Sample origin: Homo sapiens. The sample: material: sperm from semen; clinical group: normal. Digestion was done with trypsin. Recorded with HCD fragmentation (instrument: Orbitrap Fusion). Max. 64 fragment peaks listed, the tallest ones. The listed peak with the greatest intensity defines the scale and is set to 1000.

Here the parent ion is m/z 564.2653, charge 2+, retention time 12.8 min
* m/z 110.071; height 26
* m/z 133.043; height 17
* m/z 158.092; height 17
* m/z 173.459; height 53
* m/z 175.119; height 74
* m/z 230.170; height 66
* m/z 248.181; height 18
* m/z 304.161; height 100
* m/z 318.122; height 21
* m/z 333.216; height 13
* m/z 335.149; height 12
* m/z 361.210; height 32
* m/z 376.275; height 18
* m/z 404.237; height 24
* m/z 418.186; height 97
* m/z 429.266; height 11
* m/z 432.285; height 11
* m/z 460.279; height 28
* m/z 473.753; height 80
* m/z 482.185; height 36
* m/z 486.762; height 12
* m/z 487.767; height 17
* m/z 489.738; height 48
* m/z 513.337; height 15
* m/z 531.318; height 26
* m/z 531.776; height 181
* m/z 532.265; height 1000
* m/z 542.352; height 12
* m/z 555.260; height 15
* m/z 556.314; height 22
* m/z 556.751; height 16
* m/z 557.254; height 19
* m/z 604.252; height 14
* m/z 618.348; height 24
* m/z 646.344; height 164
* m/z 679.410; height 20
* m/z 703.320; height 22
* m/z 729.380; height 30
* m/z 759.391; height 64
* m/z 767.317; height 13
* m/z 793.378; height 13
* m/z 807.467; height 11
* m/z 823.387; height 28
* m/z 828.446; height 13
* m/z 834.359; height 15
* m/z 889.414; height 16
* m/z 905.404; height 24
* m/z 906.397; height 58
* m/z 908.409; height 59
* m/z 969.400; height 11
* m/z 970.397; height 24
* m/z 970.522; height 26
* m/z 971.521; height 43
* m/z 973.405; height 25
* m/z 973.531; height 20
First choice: [TMT6plex]-MVADM[Oxidation]C[Carbamidomethyl]R (0.99)
Modifications: a TMT 6/10/11-plex tag on the N-terminus, oxidation on M5 and carbamidomethylation on C6 | Mass error: +2.2 ppm | Cleavages seen: 6 of 6 | Organism: Homo sapiens | Precursor neutral mass: 1126.516 Da | Residues the ladder does not order: none
Assigned peaks:
p-CH4SO^2: 532.27
b4: 646.34
y3-CH4SO: 418.19
y1: 175.12
intact tag: 230.17
y3: 482.19
b1: 361.21
b5-CH4SO: 729.38
b2: 460.28
b3: 531.32
a4: 618.35
y6-CH4SO: 703.32
y2-NH3: 318.12
y1-NH3: 158.09
immonium C(cam): 133.04
b6-CH4SO: 889.41
p-H2O^2: 555.26
y5-CH4SO: 604.25
a1: 333.22
b5: 793.38
y6: 767.32
y2: 335.15
a2: 432.29